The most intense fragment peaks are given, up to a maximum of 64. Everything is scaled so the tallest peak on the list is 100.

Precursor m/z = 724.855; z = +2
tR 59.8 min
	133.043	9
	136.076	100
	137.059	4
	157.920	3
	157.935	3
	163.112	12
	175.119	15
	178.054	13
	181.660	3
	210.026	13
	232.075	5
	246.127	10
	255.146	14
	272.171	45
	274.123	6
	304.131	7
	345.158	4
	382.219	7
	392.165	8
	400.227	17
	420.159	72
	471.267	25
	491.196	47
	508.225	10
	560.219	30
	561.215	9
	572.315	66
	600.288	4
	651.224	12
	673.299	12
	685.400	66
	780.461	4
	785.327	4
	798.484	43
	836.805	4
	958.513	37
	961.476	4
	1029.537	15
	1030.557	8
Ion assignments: y1 +R (175.12) | y2 +P (272.17) | y3 +Q (400.23) | y4 +A (471.27) | y5 +T (572.32) | y6 +L (685.40) | y7 +L (798.48) | y8 +C[Carbamidomethyl] (958.51) | b3 +C[Pyro-carbamidomethyl]LY (420.16) | b4 +A (491.20) | b5 +C[Carbamidomethyl] (651.22) | y2-NH3 (255.15) | y3-H2O (382.22) | a3 (392.17) | int(AC[Carbamidomethyl]) (232.08) | int(C[Carbamidomethyl]L-CO) (246.13) | int(C[Carbamidomethyl]L) (274.12) | int(AC[Carbamidomethyl]L) (345.16) | int(LYAC[Carbamidomethyl]) (508.23) | imm. C(cam) (133.04) | imm. Y (136.08)
Candidate: C[Pyro-carbamidomethyl]LYAC[Carbamidomethyl]LLTAQPR (70%)

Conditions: Digested with trypsin. For these measurements the instrument was Q Exactive and fragmentation was done by HCD.